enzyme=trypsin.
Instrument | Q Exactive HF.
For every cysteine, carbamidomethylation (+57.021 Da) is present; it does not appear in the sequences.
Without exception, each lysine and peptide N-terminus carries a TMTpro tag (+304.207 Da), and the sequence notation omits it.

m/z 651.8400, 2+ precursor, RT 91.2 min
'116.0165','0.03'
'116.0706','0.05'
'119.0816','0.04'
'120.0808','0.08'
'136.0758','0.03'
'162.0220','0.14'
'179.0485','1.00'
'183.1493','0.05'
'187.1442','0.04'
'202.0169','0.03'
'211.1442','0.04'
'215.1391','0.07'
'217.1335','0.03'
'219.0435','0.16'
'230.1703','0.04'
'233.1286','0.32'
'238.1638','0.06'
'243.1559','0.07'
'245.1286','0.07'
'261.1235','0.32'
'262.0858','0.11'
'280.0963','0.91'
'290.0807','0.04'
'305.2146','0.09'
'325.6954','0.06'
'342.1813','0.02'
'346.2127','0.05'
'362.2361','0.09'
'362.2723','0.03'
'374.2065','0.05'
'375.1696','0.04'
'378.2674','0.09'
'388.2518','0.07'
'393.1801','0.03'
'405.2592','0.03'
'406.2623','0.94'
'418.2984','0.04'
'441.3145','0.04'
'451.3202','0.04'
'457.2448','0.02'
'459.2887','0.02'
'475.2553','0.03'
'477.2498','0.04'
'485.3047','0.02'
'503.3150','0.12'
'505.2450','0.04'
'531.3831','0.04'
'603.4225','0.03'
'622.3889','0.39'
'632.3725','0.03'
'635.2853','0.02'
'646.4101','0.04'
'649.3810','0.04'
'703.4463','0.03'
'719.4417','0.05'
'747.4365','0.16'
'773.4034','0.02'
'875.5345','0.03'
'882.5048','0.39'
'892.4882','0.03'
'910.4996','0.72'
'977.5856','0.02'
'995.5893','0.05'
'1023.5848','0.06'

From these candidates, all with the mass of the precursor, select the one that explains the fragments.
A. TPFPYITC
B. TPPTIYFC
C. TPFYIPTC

Candidate A, TPFPYITC.

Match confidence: near certain
Fragment assignments: imm F = 120.0808, imm Y = 136.0758, y1 = 179.0485, IT-CO internal = 187.1442, IT internal = 215.1391, PF-CO internal = 217.1335, PY-CO internal = 233.1286, PF internal = 245.1286, PY internal = 261.1235, y2-H2O = 262.0858, y2 = 280.0963, tag ion = 305.2146, PFP internal = 342.1813, PYI internal = 374.2065, y3-H2O = 375.1696, a1 = 378.2674, y3 = 393.1801, b1 = 406.2623, PYIT internal = 475.2553, b2-H2O = 485.3047, b2 = 503.3150, PFPY internal = 505.2450, a3 = 622.3889, b3-H2O = 632.3725, y5-H2O = 635.2853, a4 = 719.4417, b4 = 747.4365, a5 = 882.5048, b5-H2O = 892.4882, b5 = 910.4996, a6 = 995.5893, b6 = 1023.5848